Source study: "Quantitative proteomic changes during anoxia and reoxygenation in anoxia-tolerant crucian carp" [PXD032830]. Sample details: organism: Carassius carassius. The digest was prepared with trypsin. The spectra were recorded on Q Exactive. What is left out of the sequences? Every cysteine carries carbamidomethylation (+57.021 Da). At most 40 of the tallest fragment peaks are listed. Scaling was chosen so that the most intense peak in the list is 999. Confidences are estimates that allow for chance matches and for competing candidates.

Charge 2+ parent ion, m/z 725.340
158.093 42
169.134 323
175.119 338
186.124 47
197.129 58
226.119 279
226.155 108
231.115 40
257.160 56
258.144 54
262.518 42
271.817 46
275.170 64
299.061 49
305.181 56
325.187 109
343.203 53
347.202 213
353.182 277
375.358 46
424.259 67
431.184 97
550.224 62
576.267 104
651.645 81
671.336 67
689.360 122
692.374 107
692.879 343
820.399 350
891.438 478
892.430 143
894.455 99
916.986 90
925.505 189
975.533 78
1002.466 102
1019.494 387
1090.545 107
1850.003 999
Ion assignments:
ion	m/z
y1 +R	175.119
y3 +TA	347.202
y5 +ND	576.267
y6 +L	689.360
y7 +M	820.399
y8 +A	891.438
y9 +Q	1019.494
y10 +A	1090.545
b5	431.184
y1-17	158.093
y6-18	671.336
y9-17	1002.466
Sequences that fit:
#1 TGSNAQAMLNDTAR | 0.99
Molecular formula: C56H96N20O23S
Theoretical neutral mass: 1448.6678 Da
Matched intensity: 38%
Precursor neutral mass: 1448.665 Da
Order not shown by the fragments: T1-N4, N10-D11, T12-A13